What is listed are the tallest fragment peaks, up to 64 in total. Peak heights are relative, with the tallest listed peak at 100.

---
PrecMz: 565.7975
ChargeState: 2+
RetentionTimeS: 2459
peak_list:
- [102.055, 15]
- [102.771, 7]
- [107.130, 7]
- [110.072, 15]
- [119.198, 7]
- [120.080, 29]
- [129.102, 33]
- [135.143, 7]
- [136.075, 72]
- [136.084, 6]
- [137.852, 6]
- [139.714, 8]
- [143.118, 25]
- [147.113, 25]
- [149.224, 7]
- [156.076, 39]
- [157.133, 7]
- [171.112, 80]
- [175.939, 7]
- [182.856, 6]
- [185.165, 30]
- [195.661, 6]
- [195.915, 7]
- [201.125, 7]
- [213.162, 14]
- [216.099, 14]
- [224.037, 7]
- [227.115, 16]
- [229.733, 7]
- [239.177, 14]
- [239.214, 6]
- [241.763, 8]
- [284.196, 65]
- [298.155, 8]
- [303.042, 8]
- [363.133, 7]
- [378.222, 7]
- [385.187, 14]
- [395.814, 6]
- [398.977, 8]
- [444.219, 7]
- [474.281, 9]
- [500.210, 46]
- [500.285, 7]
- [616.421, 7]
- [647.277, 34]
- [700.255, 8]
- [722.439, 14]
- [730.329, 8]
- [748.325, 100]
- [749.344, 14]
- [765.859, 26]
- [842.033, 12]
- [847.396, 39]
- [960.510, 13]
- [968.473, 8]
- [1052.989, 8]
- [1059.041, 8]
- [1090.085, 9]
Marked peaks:
156.076 → y1
227.115 → y2
298.155 → y3
385.187 → y4
500.210 → y5
647.277 → y6
748.325 → y7
847.396 → y8
171.112 → b2
284.196 → b3
143.118 → a2
185.165 → LV-CO internal
201.125 → VT internal
213.162 → LV internal
110.072 → Imm-H
120.080 → Imm-F
Top hit: VALVTFN[Deamidated]SAAH (prob. 0.99)
Elemental formula: C51H79N13O16; Precursor mass error: +3.2 ppm; Explained intensity: 54%; Backbone bonds with an ion: 9 of 10; Source protein: Cullin-associated NEDD8-dissociated protein 1 (CAND1, Q86VP6); Residues: 1025-1035; Organism: Homo sapiens

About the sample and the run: Sample species: Homo sapiens. Spectra were acquired by HCD fragmentation.